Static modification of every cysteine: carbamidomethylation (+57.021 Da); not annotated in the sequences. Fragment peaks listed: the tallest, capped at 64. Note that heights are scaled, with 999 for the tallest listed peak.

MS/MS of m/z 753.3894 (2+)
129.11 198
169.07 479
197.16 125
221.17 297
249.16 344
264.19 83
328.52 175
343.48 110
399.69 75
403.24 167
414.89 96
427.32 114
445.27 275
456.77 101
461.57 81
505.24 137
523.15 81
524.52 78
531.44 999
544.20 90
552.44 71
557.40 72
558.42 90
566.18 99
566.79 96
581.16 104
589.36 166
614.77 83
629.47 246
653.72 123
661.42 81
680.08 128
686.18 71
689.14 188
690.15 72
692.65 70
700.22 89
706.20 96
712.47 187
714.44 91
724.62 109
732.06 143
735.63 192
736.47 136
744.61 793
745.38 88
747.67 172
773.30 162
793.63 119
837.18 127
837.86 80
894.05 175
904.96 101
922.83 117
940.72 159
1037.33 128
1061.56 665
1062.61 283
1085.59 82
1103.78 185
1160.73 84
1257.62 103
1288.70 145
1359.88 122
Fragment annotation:
mz,ion
403.24,y4
793.63,y7
589.36,y10++
653.72,y12++
689.14,y13++
940.72,b9
1103.78,b10
552.44,b10++
1160.73,b11
1288.70,b12
1359.88,b13
661.42,y6-H2O
1085.59,b10-H2O
566.18,y5 or b6-H2O
922.83,y8 or b9-H2O
744.61,precursor-H2O++
Proposed peptide: EAAGRVENIYGQAK - near certain, 99%
Modified residues: none; Mass error: +0.6 ppm; Share of listed intensity explained: 25%; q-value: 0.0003; Observed mass: 1504.764 Da; Stretches of unproven order: A3-G4, R5-E7, N8-I9

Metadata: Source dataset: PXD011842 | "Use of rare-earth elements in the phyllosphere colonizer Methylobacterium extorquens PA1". The sample material stems from Methylorubrum extorquens PA1. Recorded for this sample: strain: PA1; material: bacterial cells. Proteolysis was carried out with trypsin. Fragmentation: HCD; instrument: Orbitrap Fusion. Fragments were measured at unit resolution, so match them within 0.5 m/z.